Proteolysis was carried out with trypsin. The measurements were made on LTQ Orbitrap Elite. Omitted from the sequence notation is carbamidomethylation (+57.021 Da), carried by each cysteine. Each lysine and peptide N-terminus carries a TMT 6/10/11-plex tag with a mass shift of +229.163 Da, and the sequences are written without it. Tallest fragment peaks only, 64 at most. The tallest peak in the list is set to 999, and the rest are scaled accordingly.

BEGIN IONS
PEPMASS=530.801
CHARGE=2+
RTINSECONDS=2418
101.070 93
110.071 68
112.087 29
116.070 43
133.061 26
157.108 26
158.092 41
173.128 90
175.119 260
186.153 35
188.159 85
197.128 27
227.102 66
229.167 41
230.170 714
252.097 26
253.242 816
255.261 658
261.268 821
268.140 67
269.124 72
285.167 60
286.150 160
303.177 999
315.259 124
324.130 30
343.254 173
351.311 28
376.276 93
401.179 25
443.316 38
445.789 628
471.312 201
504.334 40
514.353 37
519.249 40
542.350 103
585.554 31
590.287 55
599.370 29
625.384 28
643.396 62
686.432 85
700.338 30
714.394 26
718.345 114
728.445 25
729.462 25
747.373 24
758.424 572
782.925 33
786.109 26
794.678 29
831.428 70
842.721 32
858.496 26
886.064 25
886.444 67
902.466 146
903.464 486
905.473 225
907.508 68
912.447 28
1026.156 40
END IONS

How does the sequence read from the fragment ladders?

The precursor at m/z 530.801, charge 2+, has a neutral mass of 1059.587 Da.

With water plus a proton (19.018) as the starting point, the y ladder from the C-terminus reads:
y1 175.119: +156.101 = R
y2 303.177: +128.058 = Q
y4 519.249: +216.072 = tentatively D + T, or E + S, order unknown
y5 590.287: +71.038 = A
y6 718.345: +128.058 = Q
Delta (MH+ - last y): 342.25 = L/I with the terminal +229.16

b series, read from the N-terminus, beginning at a proton (1.007):
b1 343.254: +342.247 = L/I with the terminal +229.16
b2 471.312: +128.058 = Q
b3 542.350: +71.038 = A
b4 643.396: +101.046 = T
b5 758.424: +115.028 = D
Mass difference, last b ion to MH+ minus H2O: 284.16 = tentatively Q + R, order unknown

The matched peptide reads LQATDQR and has a calculated mass of 1059.588 Da. These steps cannot tell L from I.

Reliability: 99%
What each peak is: 175.119 y1; 303.177 y2; 519.249 y4; 590.287 y5; 718.345 y6; 343.254 b1; 471.312 b2; 542.350 b3; 643.396 b4; 758.424 b5; 157.108 y1-H2O; 158.092 y1-NH3; 285.167 y2-H2O; 286.150 y2-NH3; 401.179 y3-NH3; 700.338 y6-H2O; 625.384 b4-H2O; 315.259 a1; 443.316 a2; 514.353 a3; 101.070 imm(Q); 112.087 imm(R-NH3); 230.170 tag ion